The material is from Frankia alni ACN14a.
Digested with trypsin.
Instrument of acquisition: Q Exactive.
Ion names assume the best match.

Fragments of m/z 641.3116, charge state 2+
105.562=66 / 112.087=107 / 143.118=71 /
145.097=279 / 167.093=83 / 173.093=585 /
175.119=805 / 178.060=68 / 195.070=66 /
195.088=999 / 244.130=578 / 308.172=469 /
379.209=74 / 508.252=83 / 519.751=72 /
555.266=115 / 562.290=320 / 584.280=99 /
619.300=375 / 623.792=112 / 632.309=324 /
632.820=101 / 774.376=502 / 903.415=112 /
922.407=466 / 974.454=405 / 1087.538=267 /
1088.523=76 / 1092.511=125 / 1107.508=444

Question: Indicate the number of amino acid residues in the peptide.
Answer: 13 residues.

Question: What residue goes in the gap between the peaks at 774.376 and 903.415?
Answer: The match is glutamate (E): gap 129.039, residue mass 129.043.

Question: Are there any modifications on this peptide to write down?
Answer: None.

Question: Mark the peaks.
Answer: y1 175.119; y6 562.290; y8 774.376; y9 903.415; y10 974.454; y11 1087.538; b2 195.088; b3 308.172; b4 379.209; b5 508.252; b12 1107.508; a2 167.093; p-18^2+ 632.309; R-17 immonium 112.087

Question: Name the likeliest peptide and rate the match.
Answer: GHLAEPDGTSAAR (confidence 99%)

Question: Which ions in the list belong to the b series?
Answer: b2, b3, b4, b5 and b12.

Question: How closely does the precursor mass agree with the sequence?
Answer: -1.8 ppm, based on a calculated m/z of 641.3127.